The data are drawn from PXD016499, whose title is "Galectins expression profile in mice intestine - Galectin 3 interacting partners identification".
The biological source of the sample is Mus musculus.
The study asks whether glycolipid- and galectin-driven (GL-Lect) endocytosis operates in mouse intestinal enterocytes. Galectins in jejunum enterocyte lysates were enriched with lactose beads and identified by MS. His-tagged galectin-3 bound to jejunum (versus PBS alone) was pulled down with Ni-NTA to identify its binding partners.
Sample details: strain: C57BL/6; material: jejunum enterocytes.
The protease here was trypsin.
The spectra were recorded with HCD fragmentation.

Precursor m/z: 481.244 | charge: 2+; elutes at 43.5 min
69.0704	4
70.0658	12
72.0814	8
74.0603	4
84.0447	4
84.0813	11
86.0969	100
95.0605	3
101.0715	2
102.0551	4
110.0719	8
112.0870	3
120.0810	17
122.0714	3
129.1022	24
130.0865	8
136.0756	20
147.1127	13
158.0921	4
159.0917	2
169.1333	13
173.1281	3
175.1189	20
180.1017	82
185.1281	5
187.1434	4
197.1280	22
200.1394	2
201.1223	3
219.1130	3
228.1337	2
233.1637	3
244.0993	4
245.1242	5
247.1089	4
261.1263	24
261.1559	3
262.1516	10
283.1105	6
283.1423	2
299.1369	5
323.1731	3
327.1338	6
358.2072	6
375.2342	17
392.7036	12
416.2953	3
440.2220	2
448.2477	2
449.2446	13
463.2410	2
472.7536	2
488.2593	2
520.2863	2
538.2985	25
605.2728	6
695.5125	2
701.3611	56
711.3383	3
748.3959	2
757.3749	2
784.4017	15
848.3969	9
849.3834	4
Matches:
#1 IM(+15.99)YYLSR - 0.99
PTMs: oxidation on M2; Elemental formula: C44H68N10O12S; Calculated monoisotopic mass: 960.4739 Da; Bond coverage: 6 of 6; Precursor neutral mass: 960.473 Da; Order not fixed by the main ion series: none
Peak assignments:
- 86.0969: imm. L/I
- 112.0870: imm. R-NH3
- 136.0756: imm. Y
- 158.0921: y1-NH3
- 173.1281: LS-CO internal
- 175.1189: y1
- 197.1280: b2-CH4SO
- 201.1223: LS internal
- 245.1242: y2-NH3
- 261.1263: b2
- 262.1516: y2
- 299.1369: YY-CO internal
- 327.1338: YY internal
- 358.2072: y3-NH3
- 375.2342: y3
- 449.2446: precursor-CH4SO^2+
- 520.2863: y4-H2O
- 538.2985: y4
- 701.3611: y5
- 784.4017: y6-CH4SO
- 848.3969: y6